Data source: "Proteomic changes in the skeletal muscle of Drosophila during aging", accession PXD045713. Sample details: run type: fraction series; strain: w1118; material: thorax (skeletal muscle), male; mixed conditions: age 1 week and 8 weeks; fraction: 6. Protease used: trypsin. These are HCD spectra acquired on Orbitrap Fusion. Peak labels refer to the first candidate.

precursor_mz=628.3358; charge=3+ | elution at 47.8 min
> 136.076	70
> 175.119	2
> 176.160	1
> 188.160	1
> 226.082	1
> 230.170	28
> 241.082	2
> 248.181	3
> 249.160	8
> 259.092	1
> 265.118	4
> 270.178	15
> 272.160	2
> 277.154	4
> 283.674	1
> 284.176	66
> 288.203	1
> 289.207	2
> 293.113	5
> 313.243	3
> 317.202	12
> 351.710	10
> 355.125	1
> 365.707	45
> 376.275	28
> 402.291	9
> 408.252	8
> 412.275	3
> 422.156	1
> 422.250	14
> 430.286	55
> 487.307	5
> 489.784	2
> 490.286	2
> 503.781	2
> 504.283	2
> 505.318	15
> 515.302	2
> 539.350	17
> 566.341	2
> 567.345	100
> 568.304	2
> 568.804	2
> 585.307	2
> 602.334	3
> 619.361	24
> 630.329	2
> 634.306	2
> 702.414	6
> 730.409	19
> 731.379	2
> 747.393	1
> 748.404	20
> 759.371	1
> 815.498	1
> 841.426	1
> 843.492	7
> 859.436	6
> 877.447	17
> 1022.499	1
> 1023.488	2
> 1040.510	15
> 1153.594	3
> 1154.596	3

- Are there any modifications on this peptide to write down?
  Yes, this peptide carries a TMT 6/10/11-plex tag on the N-terminus and a TMT 6/10/11-plex tag on K11.

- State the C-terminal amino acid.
  Lysine (K).

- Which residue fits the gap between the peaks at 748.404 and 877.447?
  The match is glutamate (E): gap 129.043, residue mass 129.043.

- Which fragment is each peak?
  y(1) (376.28), y(2) (505.32), y(3) (619.36), y(4) (748.40), y(5) (877.45), y(6) (1040.51), y(7) (1153.59), b(1) (317.20), b(2) (430.29), b(3) (567.35), b(3)^2 (284.18), b(4) (730.41), b(4)^2 (365.71), b(5) (843.49), b(5)^2 (422.25), b(6)^2 (503.78), b(7)^2 (568.30), y(2)-H2O (487.31), y(3)-NH3 (602.33), y(4)-NH3 (731.38), y(5)-H2O (859.44), y(6)-H2O (1022.50), y(6)-NH3 (1023.49), b(2)-H2O (412.28), a(1) (289.21), a(2) (402.29), a(3) (539.35), a(4) (702.41), a(5) (815.50), internal EE-H2O (241.08), internal YL-CO (249.16), internal EE (259.09), internal YE-CO (265.12), internal YL (277.15), internal YE (293.11), internal YEE (422.16), immonium Y (136.08), intact tag (230.17), b(6)^2 13C (504.28), b(7)^2 13C (568.80), y(7) 13C (1154.60)

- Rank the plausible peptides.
  [TMT6plex]-SLHYLYEENEK[TMT6plex] (almost certain, 99%)

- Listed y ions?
  y1, y2, y3, y4, y5, y6 and y7.